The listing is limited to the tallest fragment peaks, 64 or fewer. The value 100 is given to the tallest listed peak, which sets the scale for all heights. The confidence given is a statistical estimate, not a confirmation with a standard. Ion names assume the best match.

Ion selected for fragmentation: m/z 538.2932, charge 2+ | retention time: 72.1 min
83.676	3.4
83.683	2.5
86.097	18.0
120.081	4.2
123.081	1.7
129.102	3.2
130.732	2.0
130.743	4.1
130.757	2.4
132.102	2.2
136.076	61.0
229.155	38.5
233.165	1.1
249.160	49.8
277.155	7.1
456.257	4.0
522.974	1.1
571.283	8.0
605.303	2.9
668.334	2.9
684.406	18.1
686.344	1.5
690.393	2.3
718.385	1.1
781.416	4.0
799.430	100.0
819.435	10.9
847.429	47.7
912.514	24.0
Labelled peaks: 86.097 imm L/I, 132.102 y_1, 136.076 imm Y, 229.155 y_2, 249.160 a_2, 277.155 b_2, 456.257 int(GRLE), 605.303 b_5, 684.406 y_6, 690.393 a_6, 718.385 b_6, 781.416 y_7-H2O, 799.430 y_7, 819.435 a_7, 847.429 b_7, 912.514 y_8
Top hit: YLDGRLEPL
Estimated confidence: very high, 99%
Chemical formula: C49H78N12O15 | Calculated mass: 1074.5710 Da | Share of listed intensity explained: 91% | Bond coverage: 7 of 8 | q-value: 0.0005 | Source protein: CCAAT/enhancer-binding protein alpha (CEBPA, P49715) | Species: Homo sapiens

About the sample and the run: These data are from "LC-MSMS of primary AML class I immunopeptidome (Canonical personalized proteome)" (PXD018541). Source organism: Homo sapiens. Conditions of this sample: material: leukemic blasts; clinical group: acute myeloid leukemia; extract: MHC class I peptides. The analysis was done without digesting the sample with a protease. The peptides were measured on Q Exactive HF.